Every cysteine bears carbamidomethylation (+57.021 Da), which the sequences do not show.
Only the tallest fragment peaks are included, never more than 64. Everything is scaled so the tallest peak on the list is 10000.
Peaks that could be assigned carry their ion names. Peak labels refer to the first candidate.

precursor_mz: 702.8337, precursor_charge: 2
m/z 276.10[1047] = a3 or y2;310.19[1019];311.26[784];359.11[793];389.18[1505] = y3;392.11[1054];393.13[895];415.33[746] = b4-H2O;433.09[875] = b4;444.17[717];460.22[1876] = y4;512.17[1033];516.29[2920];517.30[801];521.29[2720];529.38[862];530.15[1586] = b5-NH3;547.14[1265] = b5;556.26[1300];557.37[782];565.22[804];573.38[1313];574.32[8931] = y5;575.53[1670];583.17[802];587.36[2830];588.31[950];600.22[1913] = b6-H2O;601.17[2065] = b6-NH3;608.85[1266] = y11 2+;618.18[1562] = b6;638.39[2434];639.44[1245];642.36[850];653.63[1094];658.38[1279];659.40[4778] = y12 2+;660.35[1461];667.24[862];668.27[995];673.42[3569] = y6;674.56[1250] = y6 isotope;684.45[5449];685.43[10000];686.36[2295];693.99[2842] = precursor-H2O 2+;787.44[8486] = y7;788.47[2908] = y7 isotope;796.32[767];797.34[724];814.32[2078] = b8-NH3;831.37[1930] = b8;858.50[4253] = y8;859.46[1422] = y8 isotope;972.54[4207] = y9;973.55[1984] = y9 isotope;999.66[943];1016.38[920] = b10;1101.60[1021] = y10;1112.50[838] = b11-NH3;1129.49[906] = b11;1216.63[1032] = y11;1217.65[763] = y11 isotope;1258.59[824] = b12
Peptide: STDENANVNALEK
Estimated probability: 0.99
Mods: none
Calculated monoisotopic mass: 1403.6529 Da
Matched intensity: 56%
Backbone bonds with an ion: 12 of 12
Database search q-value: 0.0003
Taxon: Thermaerobacillus caldiproteolyticus

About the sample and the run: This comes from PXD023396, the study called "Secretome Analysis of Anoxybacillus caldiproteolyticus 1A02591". Sample from Thermaerobacillus caldiproteolyticus. Sample details: strain: 1A02591; material: culture supernatant (secretome); medium: casein medium (0.3% casein, 0.2% yeast extract, artificial seawater, pH 7.5); time: 12 h growth at 55°C; extract: TCA/acetone precipitated proteins, trypsin digest; genome: JAEILW000000000. For digestion, trypsin was used. The spectra come from LTQ Orbitrap Elite, and fragmentation was by CID. MS2 resolution: low (0.5 m/z tolerance).